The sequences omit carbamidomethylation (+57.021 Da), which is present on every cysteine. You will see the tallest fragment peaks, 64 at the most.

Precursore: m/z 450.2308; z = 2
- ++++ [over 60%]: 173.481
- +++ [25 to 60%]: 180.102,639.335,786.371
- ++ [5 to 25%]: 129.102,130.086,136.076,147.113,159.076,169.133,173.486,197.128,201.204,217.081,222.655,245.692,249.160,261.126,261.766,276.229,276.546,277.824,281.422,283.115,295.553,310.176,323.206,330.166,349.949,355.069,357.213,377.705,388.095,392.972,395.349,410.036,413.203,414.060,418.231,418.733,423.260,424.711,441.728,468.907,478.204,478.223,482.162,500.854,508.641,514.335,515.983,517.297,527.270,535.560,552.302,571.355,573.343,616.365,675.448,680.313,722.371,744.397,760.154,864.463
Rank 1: LM[+15.9949]SELYK
Probability correct: 99%
Other contenders: none close
Mods: oxidation on M2; Chemical formula: C40H66N8O13S; Bond coverage: 6 of 6; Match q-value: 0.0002; Protein's organism: Chlamydomonas reinhardtii; Neutral mass: 898.447 Da; Residues the ladder does not order: none
Assignments: 129.10 is y1-18, 130.09 is y1-17, 136.08 is Y immonium, 147.11 is y1, 197.13 is b2-64, 261.13 is b2, 310.18 is y2, 330.17 is int SEL, 413.20 is b4-64, 418.23 is precursor-64^2, 423.26 is y3, 552.30 is y4, 639.34 is y5, 722.37 is y6-64, 786.37 is y6

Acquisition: Sample: Chlamydomonas reinhardtii. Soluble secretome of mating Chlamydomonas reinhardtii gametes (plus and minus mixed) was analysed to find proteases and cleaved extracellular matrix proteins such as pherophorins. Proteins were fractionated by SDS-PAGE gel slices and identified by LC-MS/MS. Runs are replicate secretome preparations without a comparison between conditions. Sample conditions: material: soluble secretome of mating gametes; extract: SDS-PAGE gel slice, tryptic digest. Digestion of the proteins employed trypsin. Fragmentation by HCD; spectra measured on Orbitrap Fusion.